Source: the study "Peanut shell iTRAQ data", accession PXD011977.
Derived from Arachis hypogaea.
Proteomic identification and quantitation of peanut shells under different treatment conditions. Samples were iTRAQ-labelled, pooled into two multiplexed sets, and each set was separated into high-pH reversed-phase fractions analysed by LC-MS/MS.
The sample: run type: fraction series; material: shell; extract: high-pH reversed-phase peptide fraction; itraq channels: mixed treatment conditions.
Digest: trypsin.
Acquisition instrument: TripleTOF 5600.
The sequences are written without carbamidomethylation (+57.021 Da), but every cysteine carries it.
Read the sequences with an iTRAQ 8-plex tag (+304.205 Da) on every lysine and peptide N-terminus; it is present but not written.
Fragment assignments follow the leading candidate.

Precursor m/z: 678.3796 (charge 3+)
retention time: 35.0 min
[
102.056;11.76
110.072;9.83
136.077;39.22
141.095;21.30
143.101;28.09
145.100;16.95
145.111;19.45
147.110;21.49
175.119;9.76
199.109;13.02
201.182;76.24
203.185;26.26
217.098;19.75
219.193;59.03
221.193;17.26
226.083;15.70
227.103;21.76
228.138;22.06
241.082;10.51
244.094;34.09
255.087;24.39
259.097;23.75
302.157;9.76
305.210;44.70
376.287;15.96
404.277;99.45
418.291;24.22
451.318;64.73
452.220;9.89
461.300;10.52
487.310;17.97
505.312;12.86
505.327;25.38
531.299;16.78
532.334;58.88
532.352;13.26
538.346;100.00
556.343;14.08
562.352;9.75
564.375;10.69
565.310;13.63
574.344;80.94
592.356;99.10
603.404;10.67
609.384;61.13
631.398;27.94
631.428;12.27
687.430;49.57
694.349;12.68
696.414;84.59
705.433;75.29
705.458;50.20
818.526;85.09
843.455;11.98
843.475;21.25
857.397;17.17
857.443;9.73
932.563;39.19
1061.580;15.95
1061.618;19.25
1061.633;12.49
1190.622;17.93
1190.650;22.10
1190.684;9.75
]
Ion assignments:
ion	m/z
Imm-E	102.056
cleaved tag	305.210
a1	376.287
b1	404.277
y1	451.318
b2-H2O	487.310
b2	505.327
y2	538.346
b3-H2O	574.344
b3	592.356
y3	609.384
b4-H2O	687.430
y4	696.414
b4	705.433
b5	818.526
y5	843.475
b6	932.563
b7	1061.618
b8	1190.650
Interpretation: VTSILNEEFSASK [0.99]
Modified residues: only the fixed ones
Monoisotopic mass: 2032.1302 Da
Error: -6.5 ppm
Share of listed intensity explained: 52%
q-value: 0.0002
From protein: 2-oxoglutarate dehydrogenase, mitochondrial (Ahy_A04g017206, A0A445DAD3)
Precursor neutral mass: 2032.117 Da
Stretches of unproven order: none